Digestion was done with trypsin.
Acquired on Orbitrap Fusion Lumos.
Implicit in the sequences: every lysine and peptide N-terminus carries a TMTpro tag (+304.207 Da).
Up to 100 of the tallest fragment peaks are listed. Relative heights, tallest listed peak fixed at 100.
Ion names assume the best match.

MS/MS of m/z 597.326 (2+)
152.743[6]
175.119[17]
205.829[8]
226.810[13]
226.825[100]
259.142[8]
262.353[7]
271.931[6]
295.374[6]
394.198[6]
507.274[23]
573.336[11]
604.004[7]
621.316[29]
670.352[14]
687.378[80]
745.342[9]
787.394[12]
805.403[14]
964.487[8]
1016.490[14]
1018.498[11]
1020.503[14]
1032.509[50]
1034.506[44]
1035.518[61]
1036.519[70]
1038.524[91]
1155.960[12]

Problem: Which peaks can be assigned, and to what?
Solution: y1 +R at 175.119, y5 at 573.336, y6 +N at 687.378, b2 +SD at 507.274, b3 +N at 621.316, b5 +PS at 805.403, y2-NH3 at 259.142, y6-NH3 at 670.352, b5-H2O at 787.394

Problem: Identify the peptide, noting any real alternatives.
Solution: SDNPSITR
Assignment confidence: 0.98
Other possibilities: none in contention

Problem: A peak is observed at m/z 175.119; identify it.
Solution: m/z 175.119 corresponds to y1, i.e. the last residue (R), charge 1+.

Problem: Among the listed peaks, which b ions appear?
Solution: b2, b3 and b5.

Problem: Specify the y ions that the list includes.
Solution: y1, y5 and y6.

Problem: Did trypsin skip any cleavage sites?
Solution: The peptide contains none.